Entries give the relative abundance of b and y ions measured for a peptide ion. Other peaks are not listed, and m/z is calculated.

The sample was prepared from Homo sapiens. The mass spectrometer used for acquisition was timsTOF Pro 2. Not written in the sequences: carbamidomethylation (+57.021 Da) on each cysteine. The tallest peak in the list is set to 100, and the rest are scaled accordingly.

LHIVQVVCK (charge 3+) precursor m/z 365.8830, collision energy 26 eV
• 251.150 100 [b2]
• 307.143 87 [y2]
• 364.234 51 [b3]
• 406.212 21 [y3]
• 463.303 76 [b4]
• 505.280 21 [y4]

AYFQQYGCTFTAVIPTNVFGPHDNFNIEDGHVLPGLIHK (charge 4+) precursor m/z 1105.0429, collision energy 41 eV
• 235.108 38 [b2]
• 284.172 71 [y2]
• 382.176 100 [b3]
• 510.235 83 [b4]
• 638.293 74 [b5]
• 664.414 36 [y6]
• 801.357 14 [b6]
• 1018.409 30 [b8]
• 1076.550 16 [y19(2+)]
• 1105.061 74 [y20(2+)]
• 1119.456 14 [b9]
• 1178.595 17 [y21(2+)]
• 1384.201 49 [y25(2+)]
• 1440.743 65 [y26(2+)]

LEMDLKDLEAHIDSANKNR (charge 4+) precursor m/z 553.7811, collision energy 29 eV
• 289.162 70 [y2]
• 417.257 34 [y3]
• 527.773 54 [y9(2+)]
• 531.300 15 [y4]
• 602.337 41 [y5]
• 684.355 41 [y12(2+)]
• 689.369 100 [y6]
• 804.396 38 [y7]

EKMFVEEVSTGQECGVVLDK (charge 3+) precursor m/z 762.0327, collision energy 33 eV
• 262.140 46 [y2]
• 375.224 23 [y3]
• 395.710 38 [y7(2+)]
• 474.292 100 [y4]
• 496.742 46 [b8(2+)]
• 524.261 51 [y9(2+)]
• 536.254 67 [b4]
• 573.361 58 [y5]
• 603.295 63 [y11(2+)]
• 619.292 75 [b11(2+)]
• 630.382 76 [y6]
• 635.322 9 [b5]
• 646.811 24 [y12(2+)]
• 683.321 10 [b12(2+)]
• 696.345 22 [y13(2+)]
• 747.843 21 [b13(2+)]
• 764.365 31 [b6]
• 790.413 34 [y7]
• 827.858 23 [b14(2+)]
• 893.407 49 [b7]
• 919.455 26 [y8]
• 955.437 9 [b17(2+)]
• 992.476 50 [b8]
• 1047.514 35 [y9]
• 1079.508 9 [b9]
• 1104.535 52 [y10]
• 1292.615 10 [y12]
• 1365.635 19 [b12]

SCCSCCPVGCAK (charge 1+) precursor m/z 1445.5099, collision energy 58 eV
• 435.202 18 [y4]
• 631.323 100 [y6]
• 791.354 84 [y7]
• 1038.417 54 [y9]
• 1228.367 69 [b10]
• 1299.404 35 [b11]

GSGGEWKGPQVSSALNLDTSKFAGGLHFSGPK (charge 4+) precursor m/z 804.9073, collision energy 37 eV
• 259.104 34 [b4]
• 301.187 70 [y3]
• 388.146 50 [b5]
• 388.219 14 [y4]
• 485.759 30 [y10(2+)]
• 492.730 53 [b10(2+)]
• 535.287 35 [y5]
• 542.265 98 [b11(2+)]
• 559.293 53 [y11(2+)]
• 574.226 12 [b6]
• 585.781 39 [b12(2+)]
• 623.341 44 [y12(2+)]
• 672.346 94 [y6]
• 702.321 11 [b7]
• 717.380 37 [y14(2+)]
• 759.342 52 [b8]
• 774.894 39 [y15(2+)]
• 778.379 83 [b16(2+)]
• 785.430 14 [y7]
• 831.436 70 [y16(2+)]
• 842.452 24 [y8]
• 856.395 40 [b9]
• 888.457 100 [y17(2+)]
• 899.473 29 [y9]
• 944.999 22 [y18(2+)]
• 970.510 46 [y10]
• 980.518 27 [y19(2+)]
• 984.453 35 [b10]
• 986.474 21 [b20(2+)]
• 1024.034 34 [y20(2+)]
• 1050.521 46 [b21(2+)]
• 1067.550 29 [y21(2+)]
• 1083.522 21 [b11]
• 1117.084 82 [y22(2+)]
• 1117.579 38 [y11]
• 1170.554 12 [b12]
• 1181.114 13 [y23(2+)]
• 1229.640 58 [y24(2+)]
• 1258.151 74 [y25(2+)]
• 1328.623 12 [b14]
• 1441.707 13 [b15]

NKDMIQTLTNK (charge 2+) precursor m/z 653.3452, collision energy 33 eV
• 243.145 21 [b2]
• 358.172 73 [b3]
• 362.203 35 [y3]
• 475.287 52 [y4]
• 489.213 70 [b4]
• 576.335 81 [y5]
• 602.297 100 [b5]
• 704.394 72 [y6]
• 730.355 14 [b6]
• 817.478 65 [y7]
• 831.403 19 [b7]
• 944.487 8 [b8]
• 948.518 32 [y8]
• 1045.535 17 [b9]
• 1063.545 58 [y9]
• 1159.578 42 [b10]

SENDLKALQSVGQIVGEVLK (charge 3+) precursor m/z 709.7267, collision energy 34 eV
• 446.152 34 [b4]
• 488.308 51 [y4]
• 545.329 86 [y5]
• 559.236 14 [b5]
• 644.398 68 [y6]
• 687.331 27 [b6]
• 757.482 28 [y7]
• 942.562 16 [y9]
• 1086.543 85 [b10]
• 1128.662 61 [y11]
• 1242.632 100 [b12]

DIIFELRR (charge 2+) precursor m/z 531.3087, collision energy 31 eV
• 229.118 100 [b2]
• 342.202 17 [b3]
• 444.304 43 [y3]
• 573.347 59 [y4]
• 618.313 56 [b5]
• 720.415 43 [y5]
• 833.499 16 [y6]

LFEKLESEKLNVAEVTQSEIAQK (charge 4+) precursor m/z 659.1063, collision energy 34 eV
• 338.187 34 [y6(2+)]
• 346.208 100 [y3]
• 390.202 33 [b3]
• 459.293 32 [y4]
• 588.335 14 [y5]
• 602.314 59 [y11(2+)]
• 609.342 32 [b10(2+)]
• 631.381 15 [b5]
• 666.364 52 [b11(2+)]
• 675.367 42 [y6]
• 751.417 63 [b13(2+)]
• 760.424 65 [b6]
• 803.426 53 [y7]
• 815.938 62 [b14(2+)]
• 847.456 76 [b7]
• 904.473 33 [y8]
• 1217.678 14 [b10]